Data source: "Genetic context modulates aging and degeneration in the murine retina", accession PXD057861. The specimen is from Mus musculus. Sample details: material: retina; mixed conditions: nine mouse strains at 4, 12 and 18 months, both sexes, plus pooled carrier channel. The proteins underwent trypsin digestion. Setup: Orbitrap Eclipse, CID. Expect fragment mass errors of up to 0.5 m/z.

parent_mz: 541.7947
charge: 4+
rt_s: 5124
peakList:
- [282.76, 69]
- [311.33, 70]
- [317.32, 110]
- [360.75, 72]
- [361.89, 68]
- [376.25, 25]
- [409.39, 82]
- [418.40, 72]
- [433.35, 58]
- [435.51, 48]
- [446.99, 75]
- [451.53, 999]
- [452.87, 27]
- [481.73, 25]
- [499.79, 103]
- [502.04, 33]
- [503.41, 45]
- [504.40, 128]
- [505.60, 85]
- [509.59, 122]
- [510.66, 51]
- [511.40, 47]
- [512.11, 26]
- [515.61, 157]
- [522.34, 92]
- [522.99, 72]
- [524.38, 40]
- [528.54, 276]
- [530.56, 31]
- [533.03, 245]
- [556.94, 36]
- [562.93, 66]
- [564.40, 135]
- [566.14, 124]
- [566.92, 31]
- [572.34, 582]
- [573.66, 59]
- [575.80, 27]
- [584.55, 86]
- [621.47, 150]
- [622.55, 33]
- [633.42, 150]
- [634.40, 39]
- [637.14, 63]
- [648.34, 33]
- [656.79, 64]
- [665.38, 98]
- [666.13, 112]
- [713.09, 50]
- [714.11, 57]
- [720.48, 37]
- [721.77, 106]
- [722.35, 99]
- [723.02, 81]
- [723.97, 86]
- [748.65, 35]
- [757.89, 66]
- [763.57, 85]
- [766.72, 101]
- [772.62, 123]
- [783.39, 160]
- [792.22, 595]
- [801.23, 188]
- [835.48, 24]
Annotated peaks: 451.53 [y1], 564.40 [y2], 621.47 [y3], 665.38 [y9++], 723.02 [y10++], 766.72 [y11++], 376.25 [b1], 504.40 [b3], 633.42 [b4], 720.48 [b5], 835.48 [b6], 584.55 [b9++], 648.34 [b10++], 772.62 [b12++], 801.23 [b13++], 763.57 [b12-H2O++], 792.22 [b13-H2O++], 572.34 [y7++ or b14+++], 622.55 [y3 iso1], 634.40 [b4 iso1]
Peptide matches:
* (tmtpro)-AGAESDGQFQFTGIK(tmtpro) | near certain
Monoisotopic mass: 2163.1457 Da
Explained intensity: 52%
Backbone bonds with an ion: 10 of 14
Residues whose order the peaks leave open: G2-A3, G7-F9, F11-T12